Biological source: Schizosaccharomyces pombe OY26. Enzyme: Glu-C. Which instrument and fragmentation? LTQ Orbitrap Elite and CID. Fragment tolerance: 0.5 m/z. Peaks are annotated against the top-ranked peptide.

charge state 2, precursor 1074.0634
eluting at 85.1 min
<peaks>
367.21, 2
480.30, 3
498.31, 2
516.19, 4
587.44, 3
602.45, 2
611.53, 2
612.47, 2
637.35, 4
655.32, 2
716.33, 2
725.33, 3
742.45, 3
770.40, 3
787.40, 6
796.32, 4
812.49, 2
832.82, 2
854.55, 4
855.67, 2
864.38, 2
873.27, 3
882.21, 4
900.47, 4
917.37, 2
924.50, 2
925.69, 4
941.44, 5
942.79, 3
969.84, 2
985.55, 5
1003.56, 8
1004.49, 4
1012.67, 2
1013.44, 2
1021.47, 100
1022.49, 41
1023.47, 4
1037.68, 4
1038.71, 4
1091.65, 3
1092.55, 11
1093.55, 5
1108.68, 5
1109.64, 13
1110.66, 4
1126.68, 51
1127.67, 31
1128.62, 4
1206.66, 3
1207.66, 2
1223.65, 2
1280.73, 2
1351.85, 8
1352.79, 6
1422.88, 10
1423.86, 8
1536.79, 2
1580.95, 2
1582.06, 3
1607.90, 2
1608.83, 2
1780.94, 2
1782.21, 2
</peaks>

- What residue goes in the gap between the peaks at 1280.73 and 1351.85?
  They sit 71.12 apart, and that matches alanine (A) (residue mass 71.04).

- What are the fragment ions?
  y4 367.21, y8 725.33, y9 796.32, y12 1021.47, y13 1092.55, y17 1536.79, b6 611.53, b8 854.55, b9 941.44, b11 1126.68, b12 1223.65, b13 1280.73, b14 1351.85, b15 1422.88, b17 1580.95, b19 1780.94, y12-H2O 1003.56, b10-H2O 1037.68, b10-NH3 1038.71, b11-H2O 1108.68, b11-NH3 1109.64, b8 13C 855.67, y12-H2O 13C 1004.49, y12 13C 1022.49, y13 13C 1093.55, b11-NH3 13C 1110.66, b11 13C 1127.67, b14 13C 1352.79, b15 13C 1423.86, b17 13C 1582.06

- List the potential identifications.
  1) LLISLAKDSNAPGAAGTTVSSSS, 99%

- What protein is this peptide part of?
  Clathrin light chain (clc1, Q9USP6), residues 207 to 229.

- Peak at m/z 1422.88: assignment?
  m/z: 1422.88 | Ion: b15 | Description: the first 15 residues (LLISLAKDSNAPGAA), charge 1+